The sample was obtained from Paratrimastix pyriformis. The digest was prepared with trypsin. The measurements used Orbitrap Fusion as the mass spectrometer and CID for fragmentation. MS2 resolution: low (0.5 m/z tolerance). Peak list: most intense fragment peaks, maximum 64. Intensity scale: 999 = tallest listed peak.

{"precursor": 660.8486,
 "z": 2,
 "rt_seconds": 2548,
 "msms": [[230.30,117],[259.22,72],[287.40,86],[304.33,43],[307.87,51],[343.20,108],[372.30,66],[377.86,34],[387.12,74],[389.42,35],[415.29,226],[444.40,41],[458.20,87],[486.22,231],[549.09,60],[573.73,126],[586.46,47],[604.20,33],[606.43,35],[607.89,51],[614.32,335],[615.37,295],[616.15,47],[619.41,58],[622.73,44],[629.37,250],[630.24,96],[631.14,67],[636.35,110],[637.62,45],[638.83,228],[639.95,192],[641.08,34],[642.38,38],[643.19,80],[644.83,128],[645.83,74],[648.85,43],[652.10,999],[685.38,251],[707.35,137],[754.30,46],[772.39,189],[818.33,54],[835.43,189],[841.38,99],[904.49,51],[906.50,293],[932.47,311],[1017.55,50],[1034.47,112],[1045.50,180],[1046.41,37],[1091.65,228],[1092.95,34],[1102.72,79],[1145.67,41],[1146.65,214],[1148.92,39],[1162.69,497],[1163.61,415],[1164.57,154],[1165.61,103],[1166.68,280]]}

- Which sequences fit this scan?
  [+229.1629]-GQAQASC[+57.0215]LTR (confident, 99%)

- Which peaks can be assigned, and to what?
  636.35 y5
707.35 y6
835.43 y7
906.50 y8
1034.47 y9
415.29 b2
486.22 b3
614.32 b4
685.38 b5
772.39 b6
932.47 b7
1045.50 b8
1146.65 b9
372.30 y3-17
818.33 y7-17
458.20 a3
586.46 a4
904.49 a7
652.10 parent-18^2+
1046.41 b8 isotope